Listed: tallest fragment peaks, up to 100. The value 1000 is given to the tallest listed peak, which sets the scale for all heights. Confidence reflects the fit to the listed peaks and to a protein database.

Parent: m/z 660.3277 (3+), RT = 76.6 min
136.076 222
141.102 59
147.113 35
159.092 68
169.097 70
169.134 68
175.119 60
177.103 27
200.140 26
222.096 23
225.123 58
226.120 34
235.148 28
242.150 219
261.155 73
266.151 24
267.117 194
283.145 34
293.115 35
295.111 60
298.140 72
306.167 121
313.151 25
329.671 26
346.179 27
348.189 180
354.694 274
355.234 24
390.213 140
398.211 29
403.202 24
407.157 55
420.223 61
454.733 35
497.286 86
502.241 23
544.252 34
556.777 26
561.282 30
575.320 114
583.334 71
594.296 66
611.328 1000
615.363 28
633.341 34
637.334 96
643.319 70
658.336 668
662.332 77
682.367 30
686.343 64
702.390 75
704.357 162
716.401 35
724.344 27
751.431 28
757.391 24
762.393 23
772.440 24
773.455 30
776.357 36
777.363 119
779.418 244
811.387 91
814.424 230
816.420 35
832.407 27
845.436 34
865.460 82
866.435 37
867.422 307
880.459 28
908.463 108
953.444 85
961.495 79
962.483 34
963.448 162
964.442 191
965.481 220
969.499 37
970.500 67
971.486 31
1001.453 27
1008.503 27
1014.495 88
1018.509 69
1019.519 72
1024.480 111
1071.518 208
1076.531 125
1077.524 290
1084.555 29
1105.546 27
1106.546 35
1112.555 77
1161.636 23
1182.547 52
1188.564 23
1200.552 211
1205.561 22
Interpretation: GRPSVNPAEGFYENISNK (99%)
Molecular formula: C86H131N25O29 | Precursor mass error: +3.4 ppm | Bond coverage: 13 of 17 | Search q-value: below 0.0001 | Protein: Germinal center-associated signaling and motility protein (Gcsam, Q6RFH4) | Organism: Mus musculus | Measured neutral mass: 1977.961 Da | Order taken from the database: G1-S4, N14-I15
Fragment matches:
* 147.113 = y(1)
* 261.155 = y(2)
* 348.189 = y(3)
* 575.320 = y(5)
* 704.357 = y(6)
* 867.422 = y(7)
* 1014.495 = y(8)
* 1071.518 = y(9)
* 1200.552 = y(10)
* 398.211 = b(4)
* 497.286 = b(5)
* 611.328 = b(6)
* 306.167 = b(6)^2+
* 354.694 = b(7)^2+
* 779.418 = b(8)
* 390.213 = b(8)^2+
* 908.463 = b(9)
* 454.733 = b(9)^2+
* 965.481 = b(10)
* 1112.555 = b(11)
* 556.777 = b(11)^2+
* 686.343 = y(6)-H2O
* 1182.547 = y(10)-H2O
* 594.296 = b(6)-NH3
* 346.179 = b(7)-NH3^2+
* 762.393 = b(8)-NH3
* 583.334 = a(6)
* 1084.555 = a(11)
* 141.102 = int. PA-CO
* 169.097 = int. PA
* 293.115 = int. YE
* 298.140 = int. PAE
* 407.157 = int. YEN
* 136.076 = immonium Y
Likely co-fragmented peptide: GGVSGFGVPPASMR (2+, m/z 659.84): y(1) 175.119, y(5) 561.282, y(6) 658.336, y(8) 814.424, y(9) 961.495, y(11) 1105.546

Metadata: Sample species: Mus musculus. Recorded for this sample: strain: A20; tumor type: B cell lymphoma; extract: membrane-enriched fraction. Proteolysis was carried out with trypsin. Instrument: Q Exactive; fragmentation: HCD.